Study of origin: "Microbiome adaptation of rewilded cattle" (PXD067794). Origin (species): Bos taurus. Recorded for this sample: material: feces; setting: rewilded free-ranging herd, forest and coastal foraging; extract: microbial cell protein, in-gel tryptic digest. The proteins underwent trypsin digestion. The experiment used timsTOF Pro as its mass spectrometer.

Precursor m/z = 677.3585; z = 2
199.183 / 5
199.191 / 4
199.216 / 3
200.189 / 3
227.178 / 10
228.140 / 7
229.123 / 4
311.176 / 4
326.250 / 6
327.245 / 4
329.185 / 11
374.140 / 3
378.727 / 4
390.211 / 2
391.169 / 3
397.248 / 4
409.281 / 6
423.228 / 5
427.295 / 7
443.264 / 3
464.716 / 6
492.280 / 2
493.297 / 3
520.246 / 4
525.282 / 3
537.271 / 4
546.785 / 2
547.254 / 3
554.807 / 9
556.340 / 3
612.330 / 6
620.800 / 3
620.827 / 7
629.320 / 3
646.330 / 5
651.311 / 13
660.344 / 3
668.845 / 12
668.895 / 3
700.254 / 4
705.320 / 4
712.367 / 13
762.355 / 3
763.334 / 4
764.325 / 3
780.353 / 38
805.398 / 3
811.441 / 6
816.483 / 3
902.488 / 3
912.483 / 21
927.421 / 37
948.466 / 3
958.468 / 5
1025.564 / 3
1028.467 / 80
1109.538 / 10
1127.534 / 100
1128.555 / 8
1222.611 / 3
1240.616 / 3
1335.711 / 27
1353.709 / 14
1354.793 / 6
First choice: LIVTFENNEFK (0.99)
Modified residues: none | Chemical formula: C63H96N14O19 | Calculated monoisotopic mass: 1352.6976 Da | Cleavages seen: 8 of 10 | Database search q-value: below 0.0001 | Source protein: Galectin (LGALS2, A0A3Q1MK76) | Location: 84-94 | Taxon: Bos taurus | Stretches of unproven order: E9-K11
Peak assignments:
* 423.23 = y3
* 537.27 = y4
* 651.31 = y5
* 780.35 = y6
* 927.42 = y7
* 1028.47 = y8
* 1127.53 = y9
* 1240.62 = y10
* 227.18 = b2
* 326.25 = b3
* 427.30 = b4
* 520.25 = y4-NH3
* 762.36 = y6-H2O
* 763.33 = y6-NH3
* 1109.54 = y9-H2O
* 1222.61 = y10-H2O
* 409.28 = b4-H2O
* 556.34 = b5-H2O
* 199.18 = a2
* 668.85 = precursor-NH3^2
* 1353.71 = precursor